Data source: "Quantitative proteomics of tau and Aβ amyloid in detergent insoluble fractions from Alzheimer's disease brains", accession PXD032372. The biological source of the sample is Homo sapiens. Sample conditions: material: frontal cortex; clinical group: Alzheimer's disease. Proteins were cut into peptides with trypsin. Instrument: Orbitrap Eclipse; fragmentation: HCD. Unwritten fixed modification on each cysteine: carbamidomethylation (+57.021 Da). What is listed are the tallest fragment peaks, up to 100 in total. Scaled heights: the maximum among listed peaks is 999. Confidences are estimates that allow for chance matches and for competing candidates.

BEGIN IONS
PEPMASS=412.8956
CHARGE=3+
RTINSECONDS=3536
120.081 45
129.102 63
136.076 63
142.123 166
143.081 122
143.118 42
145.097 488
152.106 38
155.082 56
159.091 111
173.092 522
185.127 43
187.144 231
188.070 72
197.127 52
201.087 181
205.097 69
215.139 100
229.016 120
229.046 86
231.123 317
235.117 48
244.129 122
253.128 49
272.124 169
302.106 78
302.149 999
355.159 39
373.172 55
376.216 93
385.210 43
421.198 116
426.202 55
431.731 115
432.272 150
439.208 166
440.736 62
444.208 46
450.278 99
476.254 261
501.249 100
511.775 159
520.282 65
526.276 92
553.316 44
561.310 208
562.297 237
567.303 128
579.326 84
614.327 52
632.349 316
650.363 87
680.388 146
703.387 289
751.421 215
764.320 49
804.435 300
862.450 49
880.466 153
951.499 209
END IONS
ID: ITAAEALKHPW
ID confidence: confident
Modified residues: none | Elemental formula: C58H89N15O15 | Precursor error: -1.0 ppm | Matched intensity: 64% | Protein: Calcium/calmodulin-dependent protein kinase type II subunit alpha (CAMK2A, Q9UQM7) | Measured neutral mass: 1235.665 Da | Stretches of unproven order: none
Labelled peaks:
205.097 y1
302.149 y2
439.208 y3
567.303 y4
680.388 y5
751.421 y6
376.216 y6(2+)
880.466 y7
440.736 y7(2+)
951.499 y8
476.254 y8(2+)
511.775 y9(2+)
562.297 y10(2+)
215.139 b2
421.198 y3-H2O
862.450 y7-H2O
431.731 y7-H2O(2+)
197.127 b2-H2O
187.144 a2
143.081 internal-AA
145.097 internal-TA-CO
155.082 internal-TA-H2O
173.092 internal-TA
185.127 internal-AL
201.087 internal-AE
235.117 internal-HP
244.129 internal-TAA
272.124 internal-AAE
373.172 internal-TAAE
385.210 internal-AEAL
450.278 internal-ALKH
159.091 Imm-W